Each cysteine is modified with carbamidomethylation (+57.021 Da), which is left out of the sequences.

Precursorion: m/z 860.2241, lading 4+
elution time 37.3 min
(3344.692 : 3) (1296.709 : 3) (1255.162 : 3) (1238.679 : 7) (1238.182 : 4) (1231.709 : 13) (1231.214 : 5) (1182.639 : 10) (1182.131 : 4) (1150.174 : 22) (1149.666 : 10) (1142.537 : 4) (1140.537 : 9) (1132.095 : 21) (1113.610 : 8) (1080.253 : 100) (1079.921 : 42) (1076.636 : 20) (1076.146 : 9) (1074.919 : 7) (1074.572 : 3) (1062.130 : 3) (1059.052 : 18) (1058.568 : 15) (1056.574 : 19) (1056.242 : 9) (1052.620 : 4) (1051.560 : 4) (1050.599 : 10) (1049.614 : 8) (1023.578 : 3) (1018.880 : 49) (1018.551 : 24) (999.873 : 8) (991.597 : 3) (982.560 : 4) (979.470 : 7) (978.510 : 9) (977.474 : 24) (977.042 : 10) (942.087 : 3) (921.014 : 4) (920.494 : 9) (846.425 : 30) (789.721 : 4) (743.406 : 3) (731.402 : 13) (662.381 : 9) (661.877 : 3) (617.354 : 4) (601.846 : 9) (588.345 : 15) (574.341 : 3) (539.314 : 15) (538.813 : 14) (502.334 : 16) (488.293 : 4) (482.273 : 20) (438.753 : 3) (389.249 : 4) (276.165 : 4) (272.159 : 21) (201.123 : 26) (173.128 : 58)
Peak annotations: a2 (173.128), b2 (201.123), b3 (272.159), y2 (276.165), y3 (389.249), b9++ (482.273), y4 (502.334), b10++ (538.813), b10++ isotope (539.314), b11++ (588.345), y5 (617.354), b12++ (661.877), y6 (731.402), b13++ (743.406), y7 (846.425), y15++ (920.494), y16++ (977.042), y8 (977.474), b17-NH3++ (982.560), y25+++ (1018.551), y25+++ isotope (1018.880), y26+++ (1056.242), y26+++ isotope (1056.574), y17++ (1058.568), b19++ (1076.146), b10 (1076.636), y27+++ (1079.921), y27+++ isotope (1080.253), y18++ (1132.095), y9 (1140.537), b20++ (1149.666), b20++ isotope (1150.174), b21++ (1231.214), b21++ isotope (1231.709), y20++ (1238.182), y20++ isotope (1238.679), b22++ (1296.709)
Best candidate: TVALGHRLDIVFYLLRIGLFYMDNDLITR
Match confidence: confident, 99%
PTMs: none
Elemental formula: C160H253N41O41S
Error: -0.6 ppm
Bonds covered: 18 of 28
Protein match: 26S proteasome non-ATPase regulatory subunit 6 (PSMD6, Q15008)
Organism: Homo sapiens
Observed mass: 3436.867 Da
Order not fixed by the main ion series: T1-V2, G5-D9, L15-L19, T28-R29

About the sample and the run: Sample: Homo sapiens. Experimental condition: strain: HEK293T; material: virus-like particles; genotype: GAG-unrelated bait (control). The proteins were cleaved with trypsin. Acquired with HCD fragmentation.